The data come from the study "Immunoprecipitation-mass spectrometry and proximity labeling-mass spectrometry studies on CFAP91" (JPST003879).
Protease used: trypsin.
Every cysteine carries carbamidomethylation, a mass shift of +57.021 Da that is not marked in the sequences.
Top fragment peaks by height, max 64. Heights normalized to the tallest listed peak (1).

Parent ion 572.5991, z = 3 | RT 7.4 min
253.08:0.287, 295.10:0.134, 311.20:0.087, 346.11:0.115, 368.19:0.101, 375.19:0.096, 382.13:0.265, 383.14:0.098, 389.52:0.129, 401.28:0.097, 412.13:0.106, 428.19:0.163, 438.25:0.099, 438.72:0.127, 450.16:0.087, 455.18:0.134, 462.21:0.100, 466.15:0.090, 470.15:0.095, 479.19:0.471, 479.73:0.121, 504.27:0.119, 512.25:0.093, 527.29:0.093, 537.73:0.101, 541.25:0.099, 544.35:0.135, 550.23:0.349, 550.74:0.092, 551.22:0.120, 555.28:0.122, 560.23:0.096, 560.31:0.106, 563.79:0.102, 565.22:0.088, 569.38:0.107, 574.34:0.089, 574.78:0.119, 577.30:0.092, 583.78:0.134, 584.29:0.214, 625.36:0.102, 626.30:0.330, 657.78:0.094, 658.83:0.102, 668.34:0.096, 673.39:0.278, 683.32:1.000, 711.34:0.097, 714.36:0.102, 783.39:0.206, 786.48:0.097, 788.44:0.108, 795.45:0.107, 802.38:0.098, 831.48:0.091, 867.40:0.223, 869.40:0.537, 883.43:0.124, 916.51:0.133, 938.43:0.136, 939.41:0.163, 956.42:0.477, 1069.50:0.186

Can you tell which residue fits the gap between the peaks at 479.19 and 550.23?
Observed difference: 71.04. Matching residue: alanine (A). Residue mass: 71.04.

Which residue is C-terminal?
R = arginine.

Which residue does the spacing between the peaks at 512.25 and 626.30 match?
Observed difference: 114.05. Matching residue: asparagine (N). Residue mass: 114.04.

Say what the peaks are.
{"375.19": "y(3)", "512.25": "y(4)", "626.30": "y(5)", "683.32": "y(6)", "869.40": "y(7)", "956.42": "y(8)", "1069.50": "y(9)", "583.78": "y(10)²⁺", "382.13": "b(3)", "479.19": "b(4)", "550.23": "b(5)", "938.43": "y(8)-H2O", "939.41": "y(8)-NH3", "574.78": "y(10)-H2O²⁺", "658.83": "y(12)-H2O²⁺"}

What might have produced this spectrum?
DHEPAPLSWGNHEAR
Posterior probability: 99%
Alternatives: none